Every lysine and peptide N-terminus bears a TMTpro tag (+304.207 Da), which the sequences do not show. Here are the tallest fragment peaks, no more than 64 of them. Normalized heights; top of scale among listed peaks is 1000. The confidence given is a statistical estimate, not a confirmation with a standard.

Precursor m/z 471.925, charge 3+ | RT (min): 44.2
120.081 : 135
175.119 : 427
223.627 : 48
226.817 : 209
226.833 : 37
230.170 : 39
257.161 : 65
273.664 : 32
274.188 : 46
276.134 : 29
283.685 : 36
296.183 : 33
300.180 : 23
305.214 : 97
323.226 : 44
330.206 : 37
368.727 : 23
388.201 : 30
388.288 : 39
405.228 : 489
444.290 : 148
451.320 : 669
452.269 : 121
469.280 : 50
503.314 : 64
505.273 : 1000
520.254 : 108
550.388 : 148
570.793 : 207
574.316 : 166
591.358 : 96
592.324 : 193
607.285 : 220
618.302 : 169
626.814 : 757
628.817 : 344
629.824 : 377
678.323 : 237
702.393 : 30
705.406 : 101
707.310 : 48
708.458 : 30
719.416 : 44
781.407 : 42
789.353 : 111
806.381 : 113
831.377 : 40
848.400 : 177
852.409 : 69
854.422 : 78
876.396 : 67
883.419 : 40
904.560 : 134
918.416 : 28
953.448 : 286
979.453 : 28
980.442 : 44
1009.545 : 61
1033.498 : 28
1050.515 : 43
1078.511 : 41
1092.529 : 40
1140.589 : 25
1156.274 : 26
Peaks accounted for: y_1 at 175.119, y_2 at 274.188, y_3 at 405.228, y_4 at 520.254, y_5 at 607.285, y_6 at 678.323, y_7 at 806.381, y_8 at 953.448, b_3++ at 368.727, b_6 at 1009.545, b_6++ at 505.273, b_7++ at 570.793, y_2-NH3 at 257.161, y_3-NH3 at 388.201, y_7-NH3 at 789.353, b_2-NH3 at 591.358, b_2-NH3++ at 296.183, b_3-NH3 at 719.416, internal FQ at 276.134, immonium F at 120.081, intact tag at 305.214
Leading candidate: RFQASDMVR, probability 0.99
Modified residues: only the fixed ones | Intensity explained: 44% | Bonds covered: 8 of 8 | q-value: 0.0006 | Precursor neutral mass: 1412.753 Da

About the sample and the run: Cleavage enzyme: trypsin. What were the spectra measured on? Orbitrap Fusion Lumos.